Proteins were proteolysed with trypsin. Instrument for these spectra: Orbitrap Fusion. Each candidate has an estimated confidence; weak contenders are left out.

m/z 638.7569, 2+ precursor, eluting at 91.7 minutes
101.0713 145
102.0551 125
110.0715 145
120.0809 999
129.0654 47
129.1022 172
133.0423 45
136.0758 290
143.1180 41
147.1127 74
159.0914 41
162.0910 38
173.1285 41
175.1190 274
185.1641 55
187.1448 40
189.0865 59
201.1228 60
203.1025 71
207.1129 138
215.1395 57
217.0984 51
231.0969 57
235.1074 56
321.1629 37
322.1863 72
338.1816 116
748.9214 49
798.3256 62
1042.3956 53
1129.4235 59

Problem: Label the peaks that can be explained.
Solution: 175.12 (y_1) | 338.18 (y_2) | 798.33 (y_5) | 1042.40 (y_7) | 1129.42 (y_8) | 235.11 (b_2) | 217.10 (b_2-H2O) | 207.11 (a_2) | 102.06 (imm E) | 120.08 (imm F) | 133.04 (imm C(cam)) | 136.08 (imm Y) | 159.09 (imm W)

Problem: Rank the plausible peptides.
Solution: FSEDNC[+57.0215]WYR
How sure: 98%

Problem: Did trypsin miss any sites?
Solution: None present.

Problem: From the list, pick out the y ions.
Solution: y1, y2, y5, y7 and y8.

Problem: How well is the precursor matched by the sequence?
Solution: A theoretical m/z of 638.7562 puts the error at +1.1 ppm.